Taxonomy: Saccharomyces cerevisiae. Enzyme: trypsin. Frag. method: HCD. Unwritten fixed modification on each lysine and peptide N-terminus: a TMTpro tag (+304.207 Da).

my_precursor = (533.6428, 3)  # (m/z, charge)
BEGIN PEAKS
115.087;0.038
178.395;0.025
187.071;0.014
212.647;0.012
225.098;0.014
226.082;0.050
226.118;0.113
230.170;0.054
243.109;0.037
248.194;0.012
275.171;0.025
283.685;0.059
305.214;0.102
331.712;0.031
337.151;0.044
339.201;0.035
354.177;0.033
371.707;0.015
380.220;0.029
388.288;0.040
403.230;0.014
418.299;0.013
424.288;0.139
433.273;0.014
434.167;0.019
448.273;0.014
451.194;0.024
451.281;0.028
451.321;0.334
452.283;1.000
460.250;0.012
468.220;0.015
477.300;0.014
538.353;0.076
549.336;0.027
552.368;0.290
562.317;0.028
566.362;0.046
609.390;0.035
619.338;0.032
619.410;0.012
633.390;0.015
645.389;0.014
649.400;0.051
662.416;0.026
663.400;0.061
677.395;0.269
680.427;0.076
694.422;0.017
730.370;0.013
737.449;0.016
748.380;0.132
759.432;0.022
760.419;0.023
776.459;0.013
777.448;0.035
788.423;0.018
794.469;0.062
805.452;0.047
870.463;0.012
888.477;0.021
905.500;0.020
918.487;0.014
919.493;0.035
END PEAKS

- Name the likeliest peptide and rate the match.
  FPQQNQTK
Assignment confidence: confident, 99%

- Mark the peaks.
  226.118: internal-PQ, 243.109: internal-QN, 305.214: intact tag, 331.712: y3-H2O²⁺, 354.177: internal-PQQ, 424.288: a1, 451.321: y1, 452.283: b1, 468.220: internal-PQQN, 549.336: b2, 552.368: y2, 649.400: a3, 662.416: y3-H2O, 663.400: y3-NH3, 677.395: b3, 680.427: y3, 776.459: y4-H2O, 777.448: y4-NH3, 788.423: b4-NH3, 794.469: y4, 805.452: b4, 905.500: y5-NH3, 919.493: b5

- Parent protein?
  Cytochrome c oxidase subunit 12, mitochondrial (COX12, Q01519), residues 18 to 25.

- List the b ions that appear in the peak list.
  b1, b2, b3, b4 and b5.

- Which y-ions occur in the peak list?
  y1, y2, y3 and y4.